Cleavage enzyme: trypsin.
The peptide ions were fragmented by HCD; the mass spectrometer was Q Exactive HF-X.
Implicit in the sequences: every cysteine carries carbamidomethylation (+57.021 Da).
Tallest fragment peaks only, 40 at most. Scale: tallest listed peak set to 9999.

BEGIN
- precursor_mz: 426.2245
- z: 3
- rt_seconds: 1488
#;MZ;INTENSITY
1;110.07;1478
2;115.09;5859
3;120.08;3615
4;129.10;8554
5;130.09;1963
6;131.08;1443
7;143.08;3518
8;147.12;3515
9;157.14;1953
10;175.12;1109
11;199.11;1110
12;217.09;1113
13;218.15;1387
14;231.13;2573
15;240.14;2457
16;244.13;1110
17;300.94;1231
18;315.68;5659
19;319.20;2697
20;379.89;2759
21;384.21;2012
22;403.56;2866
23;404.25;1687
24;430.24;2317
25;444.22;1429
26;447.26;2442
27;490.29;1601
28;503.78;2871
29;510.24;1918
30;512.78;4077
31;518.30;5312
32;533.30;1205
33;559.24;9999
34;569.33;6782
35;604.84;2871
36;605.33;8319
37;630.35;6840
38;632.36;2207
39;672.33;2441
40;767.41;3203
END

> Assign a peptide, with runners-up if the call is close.
* KDEADLSAQTAK	0.99

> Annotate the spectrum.
129.10 [y1-H2O], 130.09 [y1-NH3], 147.12 [y1], 218.15 [y2], 244.13 [b2], 319.20 [y3], 430.24 [y4-NH3], 444.22 [b4], 447.26 [y4], 518.30 [y5], 559.24 [b5], 605.33 [y6], 672.33 [b6]

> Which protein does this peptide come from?
RND transporter (CKN69_05950, A0A5F0MF32, Carnobacterium divergens), residues 110 to 121; the same sequence is also encoded elsewhere (other genes: 1).

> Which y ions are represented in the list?
y1, y2, y3, y4, y5 and y6.